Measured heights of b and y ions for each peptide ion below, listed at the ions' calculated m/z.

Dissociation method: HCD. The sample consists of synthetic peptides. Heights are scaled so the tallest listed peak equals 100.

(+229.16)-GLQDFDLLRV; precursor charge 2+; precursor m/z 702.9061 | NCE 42
[274.187, 8] <y2>
[287.192, 28] <b1>
[381.729, 1] <y6^2+>
[387.271, 6] <y3>
[400.276, 24] <b2>
[500.355, 67] <y4>
[528.334, 24] <b3>
[615.382, 4] <y5>
[643.361, 77] <b4>
[644.367, 18] <b9^2+>
[762.451, 34] <y6>
[790.430, 8] <b5>
[877.478, 5] <y7>
[905.457, 100] <b6>
[1005.536, 4] <y8>
[1018.541, 17] <b7>
[1118.620, 2] <y9>
[1131.625, 7] <b8>

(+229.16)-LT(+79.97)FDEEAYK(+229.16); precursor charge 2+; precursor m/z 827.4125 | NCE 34
[343.254, 95] <b1>
[376.276, 100] <y1>
[539.339, 55] <y2>
[610.376, 71] <y3>
[739.419, 35] <y4>
[786.364, 18] <b4>
[868.461, 78] <y5>
[915.406, 4] <b5>
[983.488, 42] <y6>
[1044.449, 7] <b6>
[1115.486, 4] <b7>
[1130.557, 87] <y7>

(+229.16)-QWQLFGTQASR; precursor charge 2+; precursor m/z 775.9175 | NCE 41
[175.119, 51] <y1>
[262.151, 10] <y2>
[333.188, 10] <y3>
[358.229, 100] <b1>
[461.247, 10] <y4>
[544.308, 36] <b2>
[562.294, 5] <y5>
[619.316, 19] <y6>
[672.367, 82] <b3>
[766.384, 24] <y7>
[785.451, 48] <b4>
[879.468, 22] <y8>
[932.519, 15] <b5>
[989.541, 15] <b6>
[1007.527, 18] <y9>
[1090.588, 5] <b7>
[1193.606, 27] <y10>
[1218.647, 2] <b8>

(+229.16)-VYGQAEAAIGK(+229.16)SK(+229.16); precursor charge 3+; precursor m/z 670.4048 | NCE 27
[329.239, 97] <b1>
[376.276, 27] <y1>
[410.786, 17] <y3^2+>
[439.297, 62] <y4^2+>
[463.308, 33] <y2>
[492.302, 25] <b2>
[495.839, 34] <y5^2+>
[531.358, 31] <y6^2+>
[549.323, 11] <b3>
[566.876, 88] <y7^2+>
[631.398, 17] <y8^2+>
[666.916, 25] <y9^2+>
[677.382, 19] <b4>
[730.945, 12] <y10^2+>
[748.419, 10] <b5>
[759.456, 49] <y11^2+>
[773.953, 31] <b11^2+>
[817.469, 12] <b12^2+>
[820.566, 6] <y3>
[840.988, 100] <y12^2+>
[877.462, 12] <b6>
[948.499, 8] <b7>
[1019.536, 16] <b8>
[1132.620, 6] <b9>

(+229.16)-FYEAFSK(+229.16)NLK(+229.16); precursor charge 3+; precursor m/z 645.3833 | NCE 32
[376.276, 50] <y1>
[377.239, 55] <b1>
[480.834, 11] <y4^2+>
[489.360, 17] <y2>
[524.350, 41] <y5^2+>
[540.302, 26] <b2>
[597.884, 25] <y6^2+>
[603.403, 42] <y3>
[633.403, 100] <y7^2+>
[666.374, 34] <b7^2+>
[669.345, 47] <b3>
[697.924, 35] <y8^2+>
[723.395, 31] <b8^2+>
[740.382, 19] <b4>
[779.456, 95] <y9^2+>
[779.937, 82] <b9^2+>
[887.450, 12] <b5>

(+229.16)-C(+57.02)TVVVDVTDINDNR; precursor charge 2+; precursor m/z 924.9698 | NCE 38
[175.119, 31] <y1>
[289.162, 100] <y2>
[390.201, 33] <b1>
[404.189, 5] <y3>
[491.249, 38] <b2>
[590.317, 52] <b3>
[631.316, 56] <y5>
[689.385, 36] <b4>
[746.343, 3] <y6>
[788.454, 15] <b5>
[847.390, 4] <y7>
[903.481, 37] <b6>
[946.459, 33] <y8>
[1002.549, 5] <b7>
[1061.486, 7] <y9>
[1103.597, 2] <b8>
[1160.554, 7] <y10>
[1218.624, 7] <b9>
[1259.623, 9] <y11>
[1358.691, 3] <y12>
[1459.739, 3] <y13>
[1674.821, 2] <b13>

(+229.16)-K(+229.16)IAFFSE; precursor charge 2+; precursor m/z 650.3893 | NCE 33
[148.060, 6] <y1>
[235.092, 19] <y2>
[382.161, 6] <y3>
[459.812, 100] <b4^2+>
[529.229, 2] <y4>
[533.347, 92] <b5^2+>
[576.863, 58] <b6^2+>
[587.428, 13] <b1>
[700.512, 6] <b2>
[918.618, 10] <b4>
[1065.686, 4] <b5>

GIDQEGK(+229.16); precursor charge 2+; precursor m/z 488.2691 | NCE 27
[171.113, 16] <b2>
[286.140, 10] <b3>
[345.703, 7] <y4^2+>
[376.276, 38] <y1>
[403.216, 12] <y5^2+>
[414.198, 4] <b4>
[433.297, 100] <y2>
[543.241, 8] <b5>
[562.340, 58] <y3>
[690.398, 5] <y4>
[805.425, 12] <y5>

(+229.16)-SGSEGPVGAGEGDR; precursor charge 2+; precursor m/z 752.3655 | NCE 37
[175.119, 100] <y1>
[290.146, 3] <y2>
[317.202, 28] <b1>
[347.167, 53] <y3>
[374.224, 15] <b2>
[461.256, 20] <b3>
[476.210, 4] <y4>
[533.231, 12] <y5>
[590.298, 63] <b4>
[604.269, 9] <y6>
[647.320, 52] <b5>
[661.290, 25] <y7>
[744.373, 11] <b6>
[760.358, 4] <y8>
[843.441, 44] <b7>
[857.411, 19] <y9>
[900.462, 30] <b8>
[914.433, 78] <y10>
[971.500, 25] <b9>
[1028.521, 13] <b10>
[1043.475, 10] <y11>
[1130.507, 12] <y12>
[1157.564, 26] <b11>
[1187.529, 28] <y13>
[1214.585, 4] <b12>
[1329.612, 47] <b13>

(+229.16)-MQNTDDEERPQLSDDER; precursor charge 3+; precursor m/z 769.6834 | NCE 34
[175.119, 23] <y1>
[304.162, 100] <y2>
[361.211, 7] <b1>
[419.188, 12] <y3>
[480.225, 4] <y8^2+>
[489.269, 5] <b2>
[558.276, 4] <y9^2+>
[603.312, 2] <b3>
[621.247, 3] <y5>
[622.797, 14] <y10^2+>
[674.804, 10] <b9^2+>
[687.318, 17] <y11^2+>
[734.332, 2] <y6>
[744.832, 15] <y12^2+>
[787.359, 3] <b11^2+>
[819.387, 14] <b5>
[843.901, 3] <b12^2+>
[887.417, 4] <b13^2+>
[909.890, 3] <y15^2+>
[934.414, 19] <b6>
[944.931, 20] <b14^2+>
[959.443, 17] <y8>
[973.920, 4] <y16^2+>
[1002.444, 89] <b15^2+>
[1063.456, 11] <b7>
[1066.966, 7] <b16^2+>
[1192.499, 4] <b8>

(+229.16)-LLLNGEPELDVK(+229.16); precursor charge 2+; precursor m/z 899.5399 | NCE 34
[343.254, 61] <b1>
[376.276, 44] <y1>
[456.338, 63] <b2>
[465.279, 2] <y6^2+>
[475.344, 100] <y2>
[569.422, 39] <b3>
[590.371, 16] <y3>
[683.465, 23] <b4>
[703.455, 14] <y4>
[740.487, 11] <b5>
[832.498, 2] <y5>
[869.529, 64] <b6>
[929.551, 67] <y6>
[1058.593, 4] <y7>
[1095.625, 7] <b8>
[1115.615, 15] <y8>
[1208.709, 4] <b9>
[1229.657, 18] <y9>
[1323.736, 24] <b10>
[1342.742, 13] <y10>
[1422.804, 4] <b11>
[1455.826, 9] <y11>

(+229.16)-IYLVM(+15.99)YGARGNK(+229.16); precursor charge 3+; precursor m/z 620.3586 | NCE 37
[343.254, 100] <b1>
[352.224, 3] <y4^2+>
[376.276, 64] <y1>
[387.743, 6] <y5^2+>
[416.254, 19] <y6^2+>
[490.319, 19] <y2>
[497.785, 27] <y7^2+>
[506.318, 66] <b2>
[547.340, 83] <y3>
[571.303, 3] <y8^2+>
[619.402, 100] <b3>
[620.837, 63] <y9^2+>
[656.868, 9] <b9^2+>
[677.379, 14] <y10^2+>
[718.470, 77] <b4>
[758.911, 20] <y11^2+>
[831.500, 9] <y6>
[865.505, 16] <b5>
[994.563, 9] <y7>
[1085.590, 7] <b7>

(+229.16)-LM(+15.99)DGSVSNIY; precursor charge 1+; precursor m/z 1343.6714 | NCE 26
[343.254, 9] <b1>
[490.290, 10] <b2>
[605.317, 78] <b3>
[662.338, 9] <b4>
[749.370, 15] <b5>
[848.439, 48] <b6>
[935.471, 21] <b7>
[1001.424, 6] <y9>
[1049.513, 58] <b8>
[1162.598, 100] <b9>

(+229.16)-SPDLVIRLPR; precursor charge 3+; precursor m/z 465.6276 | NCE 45
[175.119, 27] <y1>
[272.172, 16] <y2>
[317.202, 34] <b1>
[327.724, 3] <y5^2+>
[377.258, 2] <y6^2+>
[385.256, 11] <y3>
[433.800, 19] <y7^2+>
[491.314, 2] <y8^2+>
[505.813, 2] <b7^2+>
[529.282, 100] <b3>
[539.840, 6] <y9^2+>
[541.357, 1] <y4>
[642.366, 22] <b4>
[654.441, 2] <y5>
[741.434, 5] <b5>
[854.518, 1] <b6>
[866.593, 1] <y7>